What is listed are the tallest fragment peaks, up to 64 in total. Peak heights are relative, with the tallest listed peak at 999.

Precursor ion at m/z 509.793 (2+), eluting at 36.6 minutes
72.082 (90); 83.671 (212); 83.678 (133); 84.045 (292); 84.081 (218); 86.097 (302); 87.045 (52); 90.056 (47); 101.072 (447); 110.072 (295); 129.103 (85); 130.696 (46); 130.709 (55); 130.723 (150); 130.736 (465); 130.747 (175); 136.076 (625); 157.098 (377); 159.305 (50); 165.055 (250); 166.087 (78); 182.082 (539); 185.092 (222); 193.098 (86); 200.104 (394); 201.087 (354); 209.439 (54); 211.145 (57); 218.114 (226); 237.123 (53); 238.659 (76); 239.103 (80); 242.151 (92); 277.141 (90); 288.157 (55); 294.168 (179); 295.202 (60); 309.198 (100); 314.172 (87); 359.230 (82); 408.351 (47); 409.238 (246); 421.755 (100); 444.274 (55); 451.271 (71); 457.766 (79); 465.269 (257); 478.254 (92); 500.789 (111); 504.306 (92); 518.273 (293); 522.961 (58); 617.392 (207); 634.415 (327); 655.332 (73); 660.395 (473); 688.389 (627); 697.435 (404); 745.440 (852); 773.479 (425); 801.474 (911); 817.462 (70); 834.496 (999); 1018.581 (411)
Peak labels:
m/z 90.056: y1
m/z 218.114: y2
m/z 697.435: y6
m/z 834.496: y7
m/z 185.092: b2
m/z 478.254: b4
m/z 288.157: b5++
m/z 688.389: b6
m/z 801.474: b7
m/z 465.269: b8++
m/z 200.104: y2-H2O
m/z 201.087: y2-NH3
m/z 314.172: y3-NH3
m/z 817.462: y7-NH3
m/z 409.238: y7-NH3++
m/z 457.766: y8-NH3++
m/z 157.098: a2
m/z 660.395: a6
m/z 773.479: a7
m/z 500.789: p-H2O++
m/z 1018.581: p
m/z 504.306: internal HRPI
m/z 84.045: immonium Q-NH3
m/z 86.097: immonium L/I
m/z 101.072: immonium Q
m/z 110.072: immonium H
Best match: SPHRPILQA
Confidence in the match: firm, 99%
Runners-up: none in contention
PTMs: none
Chemical formula: C45H75N15O12
Calculated mass: 1017.5720 Da
Backbone bonds with an ion: 7 of 8
Residues the ladder does not order: S1-P2

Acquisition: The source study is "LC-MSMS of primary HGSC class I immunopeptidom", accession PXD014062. The sample was prepared from Homo sapiens. Recorded for this sample: material: ovarian tumor tissue; clinical group: high-grade serous ovarian carcinoma; extract: MHC class I immunoprecipitated peptides (W6/32). Digestion enzyme: none used. Analysis was carried out on Q Exactive HF.